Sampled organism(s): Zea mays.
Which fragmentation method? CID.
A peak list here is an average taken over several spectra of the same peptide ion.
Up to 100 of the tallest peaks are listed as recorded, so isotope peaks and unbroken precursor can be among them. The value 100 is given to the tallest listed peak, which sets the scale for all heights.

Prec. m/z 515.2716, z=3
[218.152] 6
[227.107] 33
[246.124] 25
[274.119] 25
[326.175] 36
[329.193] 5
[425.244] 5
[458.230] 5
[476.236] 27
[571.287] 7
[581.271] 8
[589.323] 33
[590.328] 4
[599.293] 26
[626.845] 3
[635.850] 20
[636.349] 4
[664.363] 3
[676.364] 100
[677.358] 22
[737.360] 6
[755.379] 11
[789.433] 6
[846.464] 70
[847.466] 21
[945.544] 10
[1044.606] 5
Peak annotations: 218.152 [y_2]; 476.236 [y_4]; 589.323 [y_5]; 676.364 [y_6]; 789.433 [y_7]; 846.464 [y_8]; 945.544 [y_9]; 1044.606 [y_10]; 635.850 [y_12(2+)]; 274.119 [b_2]; 599.293 [b_5]; 755.379 [b_7]; 329.193 [y_3-H2O]; 458.230 [y_4-H2O]; 626.845 [y_12-H2O(2+)]; 581.271 [b_5-H2O]; 737.360 [b_7-H2O]; 246.124 [a_2]; 571.287 [a_5]; 227.107 [int(PE)]; 326.175 [int(PEV)]; 425.244 [int(PEVV)]; 590.328 [y_5 M+1]; 636.349 [y_12(2+) M+1]; 677.358 [y_6 M+1]; 847.466 [y_8 M+1]
Plausible peptides: {"SWPEVVGLSLEEAK": "99%"}
Bonds covered: 9 of 13